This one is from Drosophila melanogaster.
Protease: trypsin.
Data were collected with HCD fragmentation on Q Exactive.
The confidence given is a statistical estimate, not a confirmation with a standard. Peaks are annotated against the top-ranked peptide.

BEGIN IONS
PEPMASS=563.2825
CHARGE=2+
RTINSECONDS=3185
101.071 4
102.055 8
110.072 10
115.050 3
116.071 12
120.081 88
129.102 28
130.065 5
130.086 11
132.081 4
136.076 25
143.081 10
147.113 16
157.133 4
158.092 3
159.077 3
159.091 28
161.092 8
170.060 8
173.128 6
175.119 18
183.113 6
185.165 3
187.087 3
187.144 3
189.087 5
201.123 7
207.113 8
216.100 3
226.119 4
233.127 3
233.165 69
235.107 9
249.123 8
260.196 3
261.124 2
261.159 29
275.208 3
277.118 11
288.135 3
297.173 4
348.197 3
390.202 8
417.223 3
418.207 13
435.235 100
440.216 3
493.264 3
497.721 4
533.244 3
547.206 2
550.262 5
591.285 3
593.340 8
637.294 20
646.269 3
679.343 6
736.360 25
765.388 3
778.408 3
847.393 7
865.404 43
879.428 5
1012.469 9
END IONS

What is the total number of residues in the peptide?
9 amino acid residues.

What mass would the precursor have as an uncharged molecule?
Neutral mass = 2 × (m/z − 1.00728) = 1124.550 Da.

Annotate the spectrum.
E immonium 102.06; F immonium 120.08; Y immonium 136.08; y(1)-NH3 158.09; y(1) 175.12; int. PY-CO 233.13; a(2) 233.17; int. FE-CO 249.12; int. PY 261.12; b(2) 261.16; int. FE 277.12; b(3) 390.20; y(3)-H2O 417.22; y(3)-NH3 418.21; y(3) 435.24; y(4) 550.26; y(5) 637.29; y(6) 736.36; y(7)-H2O 847.39; y(7) 865.40; y(8) 1012.47

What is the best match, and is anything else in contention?
LFEVSDPYR, probability 0.99

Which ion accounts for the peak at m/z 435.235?
m/z: 435.235 | Ion: y(3) | Description: the last 3 residues (PYR), charge 1+

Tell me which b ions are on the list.
b2 and b3.

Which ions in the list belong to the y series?
y1, y3, y4, y5, y6, y7 and y8.

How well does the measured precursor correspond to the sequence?
We calculate m/z 563.2824, so the error is +0.2 ppm.